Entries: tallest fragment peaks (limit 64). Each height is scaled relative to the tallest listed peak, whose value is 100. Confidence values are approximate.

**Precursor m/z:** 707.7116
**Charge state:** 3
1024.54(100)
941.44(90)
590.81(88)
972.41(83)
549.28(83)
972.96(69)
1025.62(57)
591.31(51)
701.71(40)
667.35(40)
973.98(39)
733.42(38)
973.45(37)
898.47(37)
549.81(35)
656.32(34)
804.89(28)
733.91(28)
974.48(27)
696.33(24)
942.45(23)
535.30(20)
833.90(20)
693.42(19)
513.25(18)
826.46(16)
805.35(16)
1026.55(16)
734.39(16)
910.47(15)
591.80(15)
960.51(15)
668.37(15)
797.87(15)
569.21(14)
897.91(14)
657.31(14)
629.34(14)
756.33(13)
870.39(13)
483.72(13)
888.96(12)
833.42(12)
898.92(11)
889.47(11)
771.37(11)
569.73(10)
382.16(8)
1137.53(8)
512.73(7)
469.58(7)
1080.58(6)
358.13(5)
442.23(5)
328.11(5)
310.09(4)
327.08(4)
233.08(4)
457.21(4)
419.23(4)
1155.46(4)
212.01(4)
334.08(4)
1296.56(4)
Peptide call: LGREAEGLDRPPYPGPLGAR
P(correct): 0.99
Monoisotopic mass: 2120.1127 Da
Mass error: +0.1 ppm
Bond coverage: 9 of 19
Precursor neutral mass: 2120.113 Da
Residues the ladder does not order: L1-R3, G7-L8, P11-Y13, P14-G15, P16-R20
Annotated peaks: 310.09 is b3-NH3, 327.08 is b3, 334.08 is y7^2, 512.73 is y10^2, 513.25 is y5, 549.28 is b10^2, 590.81 is y11^2, 656.32 is b6, 657.31 is b6 iso1, 667.35 is y7, 668.37 is y7 iso1, 701.71 is precursor-H2O^3, 733.42 is y14^2, 797.87 is y15^2, 804.89 is b15^2, 826.46 is b8, 833.90 is y16^2, 888.96 is y17-H2O^2, 897.91 is y17^2, 910.47 is y9-NH3 or b17^2, 941.44 is b9, 942.45 is b9 iso1, 1024.54 is y10, 1025.62 is y10 iso1, 1080.58 is b10-NH3

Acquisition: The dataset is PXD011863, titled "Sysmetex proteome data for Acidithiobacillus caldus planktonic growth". Organism(s): Acidithiobacillus caldus. The sample: material: planktonic cells. The peptides result from digestion with trypsin. Acquired on LTQ Orbitrap Elite. Fragment m/z values are accurate only to about 0.5.